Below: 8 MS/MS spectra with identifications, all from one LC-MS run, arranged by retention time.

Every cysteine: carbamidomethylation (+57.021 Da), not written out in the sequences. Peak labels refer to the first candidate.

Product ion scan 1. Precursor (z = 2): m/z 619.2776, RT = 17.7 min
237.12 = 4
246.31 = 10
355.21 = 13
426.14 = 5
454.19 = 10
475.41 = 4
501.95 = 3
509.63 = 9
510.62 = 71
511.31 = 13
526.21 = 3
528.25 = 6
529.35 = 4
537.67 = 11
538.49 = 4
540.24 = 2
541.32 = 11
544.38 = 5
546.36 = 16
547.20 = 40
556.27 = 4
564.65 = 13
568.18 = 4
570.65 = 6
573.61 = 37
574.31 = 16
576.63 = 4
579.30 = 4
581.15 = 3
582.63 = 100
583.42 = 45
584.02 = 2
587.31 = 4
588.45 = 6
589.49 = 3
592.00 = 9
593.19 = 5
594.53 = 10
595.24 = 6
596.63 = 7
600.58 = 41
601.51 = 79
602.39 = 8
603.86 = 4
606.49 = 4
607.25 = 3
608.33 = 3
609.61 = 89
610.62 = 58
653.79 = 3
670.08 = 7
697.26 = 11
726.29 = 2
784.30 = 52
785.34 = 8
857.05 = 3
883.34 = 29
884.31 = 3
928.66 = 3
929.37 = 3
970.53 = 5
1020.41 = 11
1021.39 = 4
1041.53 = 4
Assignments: y4 541.32 | y6 784.30 | y7 883.34 | y8 1020.41 | y8 2+ 510.62 | b3 355.21 | b4 454.19 | b5 568.18 | b6 697.26 | b8 970.53 | a4 426.14 | a5 540.24 | y6 13C 785.34 | y7 13C 884.31 | y8 13C 1021.39
Best match: GCHVNECLSR[+6.0201]
Reliability: 0.99
Also possible: none

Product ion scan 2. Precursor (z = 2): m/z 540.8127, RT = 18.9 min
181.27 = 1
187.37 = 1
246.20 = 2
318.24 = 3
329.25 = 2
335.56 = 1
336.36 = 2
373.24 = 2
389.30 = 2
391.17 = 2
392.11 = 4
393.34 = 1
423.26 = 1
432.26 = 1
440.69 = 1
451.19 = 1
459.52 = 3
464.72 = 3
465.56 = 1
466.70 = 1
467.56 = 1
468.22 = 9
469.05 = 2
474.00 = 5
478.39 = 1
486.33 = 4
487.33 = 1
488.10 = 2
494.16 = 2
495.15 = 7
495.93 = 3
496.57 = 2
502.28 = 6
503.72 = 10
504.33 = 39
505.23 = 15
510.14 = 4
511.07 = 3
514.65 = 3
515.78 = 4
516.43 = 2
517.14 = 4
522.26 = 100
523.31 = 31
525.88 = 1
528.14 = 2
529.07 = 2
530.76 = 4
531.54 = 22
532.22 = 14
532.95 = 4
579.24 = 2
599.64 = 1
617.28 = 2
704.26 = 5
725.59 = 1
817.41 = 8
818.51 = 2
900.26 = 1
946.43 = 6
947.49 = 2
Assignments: y2 318.24 | y3 389.30 | y4 502.28 | y6 704.26 | y7 817.41 | y8 946.43 | y8-H2O 2+ 464.72 | prec-H2O 2+ 531.54 | y7 13C 818.51 | y8 13C 947.49
Best match: K[+6.0201]ELSDIAHR[+6.0201]
Reliability: 0.99
Also possible: none

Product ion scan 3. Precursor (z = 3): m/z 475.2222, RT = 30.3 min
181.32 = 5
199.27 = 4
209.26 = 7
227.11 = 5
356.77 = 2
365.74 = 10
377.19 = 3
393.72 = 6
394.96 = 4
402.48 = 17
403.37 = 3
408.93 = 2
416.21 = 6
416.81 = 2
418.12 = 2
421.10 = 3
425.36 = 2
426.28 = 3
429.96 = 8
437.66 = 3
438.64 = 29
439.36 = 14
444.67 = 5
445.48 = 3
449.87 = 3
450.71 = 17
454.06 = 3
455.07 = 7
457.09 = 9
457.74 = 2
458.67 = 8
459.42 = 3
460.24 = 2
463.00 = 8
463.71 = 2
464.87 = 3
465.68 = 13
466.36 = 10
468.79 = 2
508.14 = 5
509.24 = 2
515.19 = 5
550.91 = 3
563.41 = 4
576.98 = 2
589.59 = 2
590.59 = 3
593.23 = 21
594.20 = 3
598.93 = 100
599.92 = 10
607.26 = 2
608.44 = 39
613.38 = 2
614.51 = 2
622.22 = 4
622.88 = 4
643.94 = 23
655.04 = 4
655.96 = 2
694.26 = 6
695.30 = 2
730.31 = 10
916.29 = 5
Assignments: y4 593.23 | y5 730.31 | y5 2+ 365.74 | y6 916.29 | y6 2+ 458.67 | y7 2+ 515.19 | y8 2+ 608.44 | y9 2+ 643.94 | b2 209.26 | b4 508.14 | b5 694.26 | b6 2+ 416.21 | b9 2+ 622.22 | b3-H2O 377.19 | b4 13C 509.24 | y4 13C 594.20 | b5 13C 695.30
Best match: HAWIWHDCHR[+6.0201]
Reliability: 0.99
Also possible: none

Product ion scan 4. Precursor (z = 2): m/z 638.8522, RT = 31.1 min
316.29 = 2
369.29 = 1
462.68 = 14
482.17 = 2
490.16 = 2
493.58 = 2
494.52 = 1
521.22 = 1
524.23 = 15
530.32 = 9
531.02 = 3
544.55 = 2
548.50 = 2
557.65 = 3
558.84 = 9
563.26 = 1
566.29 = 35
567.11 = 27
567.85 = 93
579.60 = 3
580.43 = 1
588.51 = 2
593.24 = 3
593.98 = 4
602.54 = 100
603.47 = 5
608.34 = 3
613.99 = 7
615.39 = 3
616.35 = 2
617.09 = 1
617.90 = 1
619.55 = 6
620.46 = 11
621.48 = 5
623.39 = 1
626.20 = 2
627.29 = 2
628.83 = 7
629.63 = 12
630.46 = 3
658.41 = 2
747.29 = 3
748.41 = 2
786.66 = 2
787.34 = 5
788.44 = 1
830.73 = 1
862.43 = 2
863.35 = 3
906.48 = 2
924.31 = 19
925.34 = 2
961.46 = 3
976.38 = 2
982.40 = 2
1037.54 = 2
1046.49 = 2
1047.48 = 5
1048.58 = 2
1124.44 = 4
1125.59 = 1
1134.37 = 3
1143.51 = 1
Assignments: y4 530.32 | y5 658.41 | y6 787.34 | y7 924.31 | y7 2+ 462.68 | y9 2+ 567.85 | b5 490.16 | b7 747.29 | b9 961.46 | b10 1124.44 | y9-H2O 2+ 558.84 | prec-H2O 2+ 629.63 | y6 13C 788.44 | y7 13C 925.34 | b10 13C 1125.59
Best match: AAPIHEQTLYK[+6.0201]
Reliability: 0.99
Also possible: none

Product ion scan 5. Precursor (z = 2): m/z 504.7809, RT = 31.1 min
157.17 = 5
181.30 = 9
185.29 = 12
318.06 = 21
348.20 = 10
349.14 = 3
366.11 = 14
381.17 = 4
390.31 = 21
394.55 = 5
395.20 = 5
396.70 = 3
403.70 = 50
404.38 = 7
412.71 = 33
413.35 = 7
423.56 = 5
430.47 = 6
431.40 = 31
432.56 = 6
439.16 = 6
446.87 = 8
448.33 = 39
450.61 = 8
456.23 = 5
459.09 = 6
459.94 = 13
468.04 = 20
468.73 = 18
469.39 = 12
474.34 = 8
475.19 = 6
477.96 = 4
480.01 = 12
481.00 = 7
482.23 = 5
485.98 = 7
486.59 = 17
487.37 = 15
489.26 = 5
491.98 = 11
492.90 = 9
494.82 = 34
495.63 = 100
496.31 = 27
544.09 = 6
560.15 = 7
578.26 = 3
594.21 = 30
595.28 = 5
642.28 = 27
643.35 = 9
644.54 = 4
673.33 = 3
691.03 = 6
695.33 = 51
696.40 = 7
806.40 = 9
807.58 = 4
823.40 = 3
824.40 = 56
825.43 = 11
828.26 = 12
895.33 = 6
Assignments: y1 181.30 | y2 318.06 | y3 431.40 | y4 594.21 | y5 695.33 | y5 2+ 348.20 | y6 824.40 | y6 2+ 412.71 | y7 895.33 | y7 2+ 448.33 | b2 185.29 | b5 578.26 | b7 828.26 | y6-H2O 806.40 | b5-H2O 560.15 | b6-H2O 673.33 | a2 157.17 | prec-H2O 2+ 495.63 | y3 13C 432.56 | y4 13C 595.28 | y5 13C 696.40 | y6-H2O 13C 807.58 | y6 13C 825.43
Best match: LAETYLHR[+6.0201]
Reliability: 0.99
Also possible: none

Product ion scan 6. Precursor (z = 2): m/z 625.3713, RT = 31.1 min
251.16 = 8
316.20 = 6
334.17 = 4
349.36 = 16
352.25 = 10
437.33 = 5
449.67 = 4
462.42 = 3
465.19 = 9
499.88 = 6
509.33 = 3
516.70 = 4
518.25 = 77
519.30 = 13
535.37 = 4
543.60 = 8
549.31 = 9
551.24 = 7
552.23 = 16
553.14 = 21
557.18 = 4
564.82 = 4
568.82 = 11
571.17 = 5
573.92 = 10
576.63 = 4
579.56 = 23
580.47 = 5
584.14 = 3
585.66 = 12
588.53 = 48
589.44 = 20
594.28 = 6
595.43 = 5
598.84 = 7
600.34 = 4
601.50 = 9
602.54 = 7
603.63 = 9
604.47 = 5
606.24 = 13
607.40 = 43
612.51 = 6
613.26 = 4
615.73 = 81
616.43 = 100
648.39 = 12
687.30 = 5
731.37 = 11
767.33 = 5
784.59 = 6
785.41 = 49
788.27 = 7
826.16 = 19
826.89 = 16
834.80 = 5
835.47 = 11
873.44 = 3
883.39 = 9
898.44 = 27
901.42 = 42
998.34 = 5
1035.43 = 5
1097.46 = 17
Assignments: y3 349.36 | y4 462.42 | y5 519.30 | y6 648.39 | y7 785.41 | y8 898.44 | y9 2+ 518.25 | y10 2+ 568.82 | b3 352.25 | b4 465.19 | b6 731.37 | b7 788.27 | b8 901.42 | b10 1097.46 | b10 2+ 549.31 | y7-H2O 767.33 | b3-H2O 334.17 | b8-H2O 883.39 | a4 437.33 | a8 873.44 | prec-H2O 2+ 616.43
Best match: LTHLHEGLPVK[+6.0201]
Reliability: 0.99
Also possible: none

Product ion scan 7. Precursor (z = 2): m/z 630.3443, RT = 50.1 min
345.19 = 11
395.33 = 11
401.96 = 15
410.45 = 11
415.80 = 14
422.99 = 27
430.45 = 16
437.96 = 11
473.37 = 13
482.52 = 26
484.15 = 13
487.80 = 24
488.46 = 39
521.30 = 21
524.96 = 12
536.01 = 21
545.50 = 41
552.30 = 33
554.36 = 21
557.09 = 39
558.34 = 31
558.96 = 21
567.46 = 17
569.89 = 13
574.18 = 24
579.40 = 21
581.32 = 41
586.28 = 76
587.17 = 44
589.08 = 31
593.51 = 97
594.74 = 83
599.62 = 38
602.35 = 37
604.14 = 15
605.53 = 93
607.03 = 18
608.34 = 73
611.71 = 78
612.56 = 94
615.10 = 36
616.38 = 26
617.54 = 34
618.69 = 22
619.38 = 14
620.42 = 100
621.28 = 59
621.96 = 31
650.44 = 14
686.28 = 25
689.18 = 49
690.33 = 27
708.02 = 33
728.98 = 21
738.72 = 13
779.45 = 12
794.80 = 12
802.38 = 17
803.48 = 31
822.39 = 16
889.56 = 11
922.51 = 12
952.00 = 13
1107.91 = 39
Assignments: y5 552.30 | y6 689.18 | y6 2+ 345.19 | y7 802.38 | y9 2+ 487.80 | y10 2+ 545.50 | b8 779.45
Best match: LGDTALHAAAWK[+6.0201]
Reliability: 0.99
Also possible: none

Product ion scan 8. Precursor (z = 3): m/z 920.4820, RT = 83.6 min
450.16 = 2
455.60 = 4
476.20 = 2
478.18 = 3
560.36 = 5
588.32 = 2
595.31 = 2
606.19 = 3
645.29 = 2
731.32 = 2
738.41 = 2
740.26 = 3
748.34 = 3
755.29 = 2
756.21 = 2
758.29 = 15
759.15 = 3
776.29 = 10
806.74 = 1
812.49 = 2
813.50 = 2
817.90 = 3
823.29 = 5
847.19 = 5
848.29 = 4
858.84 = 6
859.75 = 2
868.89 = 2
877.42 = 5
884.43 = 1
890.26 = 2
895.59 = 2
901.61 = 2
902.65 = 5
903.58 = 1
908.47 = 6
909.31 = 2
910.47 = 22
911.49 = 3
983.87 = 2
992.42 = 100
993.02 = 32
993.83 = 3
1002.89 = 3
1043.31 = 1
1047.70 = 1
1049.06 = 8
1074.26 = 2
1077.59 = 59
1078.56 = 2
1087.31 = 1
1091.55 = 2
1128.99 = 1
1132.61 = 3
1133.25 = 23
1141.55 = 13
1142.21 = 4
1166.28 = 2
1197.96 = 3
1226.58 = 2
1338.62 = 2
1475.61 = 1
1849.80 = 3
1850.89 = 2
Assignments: y6 560.36 | y8 756.21 | y9 813.50 | y10 910.47 | y15 1338.62 | y18 2+ 823.29 | y19 2+ 858.84 | y22 2+ 992.42 | y23 2+ 1049.06 | y24 2+ 1077.59 | y25 2+ 1141.55 | y26 2+ 1197.96 | y28 3+ 847.19 | b5 478.18 | b6 606.19 | b8 776.29 | b20 1849.80 | y25-H2O 2+ 1132.61 | b6-H2O 588.32 | b7-H2O 645.29 | b8-H2O 758.29 | b24-H2O 2+ 1091.55 | a8 748.34 | b8-H2O 13C 759.15 | y10 13C 911.49 | b20 13C 1850.89
Best match: GYSGLQGLPGLAGLHGDQGAPGPVGPAGPR[+6.0201]
Reliability: 0.99
Also possible: none

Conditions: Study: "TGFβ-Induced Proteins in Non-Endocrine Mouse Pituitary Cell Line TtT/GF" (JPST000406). The biological material was derived from Mus musculus. The sample: strain: TtT/GF; material: cultured cells; silac mix: vehicle (light) and TGFβ (heavy); fraction: fraction 16. Cleavage enzyme: trypsin. Data acquired on LTQ Orbitrap. Fragment m/z values are accurate only to about 0.5.